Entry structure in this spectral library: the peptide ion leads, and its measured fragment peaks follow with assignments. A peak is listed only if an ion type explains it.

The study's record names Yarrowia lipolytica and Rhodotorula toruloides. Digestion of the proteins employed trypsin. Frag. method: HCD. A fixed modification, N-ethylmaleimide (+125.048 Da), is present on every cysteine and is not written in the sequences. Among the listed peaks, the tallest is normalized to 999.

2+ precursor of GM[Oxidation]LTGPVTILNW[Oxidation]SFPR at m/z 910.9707
120.079	28	immonium F
175.118	42	y1
205.063	180	b2
215.137	45	internal LT
254.151	45	b3-CH4SO
272.170	95	y2
318.150	70	b3
355.196	63	b4-CH4SO
412.215	56	b5-CH4SO
419.193	86	b4
506.267	77	y4
672.336	77	b7
690.335	999	y5-H2O
708.347	107	y5
804.383	95	y6-H2O
822.392	128	y6
886.456	41	b9
901.956	139	p-H2O++
935.474	256	y7
981.536	41	b10-H2O
999.545	44	b10
1048.555	173	y8
1113.600	98	b11
1131.598	46	y9-H2O
1149.602	337	y9
1345.726	370	y11
1384.734	62	y12-H2O
1402.750	486	y12
1503.798	275	y13
Est. probability: 90%

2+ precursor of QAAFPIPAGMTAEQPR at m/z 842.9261
120.080	114	immonium F
169.096	10	internal PA
172.107	26	a2
182.092	16	b2-H2O
183.076	20	b2-NH3
183.148	84	internal PI-CO
200.102	146	b2
211.143	25	internal PI
226.118	14	internal QP
243.144	21	a3
245.127	16	internal FP
253.129	38	b3-H2O
254.113	32	b3-NH3
271.139	248	b3
272.172	20	y2
316.166	11	internal AFP
339.202	20	internal IPAG
358.212	19	internal FPI
390.213	73	a4
400.198	58	b4-H2O
401.181	66	b4-NH3
418.208	134	b4
498.234	23	b5-NH3
515.260	35	b5
529.259	167	y10++
610.334	24	b6-H2O
611.316	16	b6-NH3
628.345	58	b6
634.327	53	y12++
701.358	25	y6
707.860	91	y13++
832.396	13	y7
833.922	269	p-H2O++
889.420	68	y8
960.458	30	y9
1057.508	844	y10
1170.592	60	y11
1267.645	999	y12
1414.711	120	y13
1485.746	60	y14
Est. probability: 99%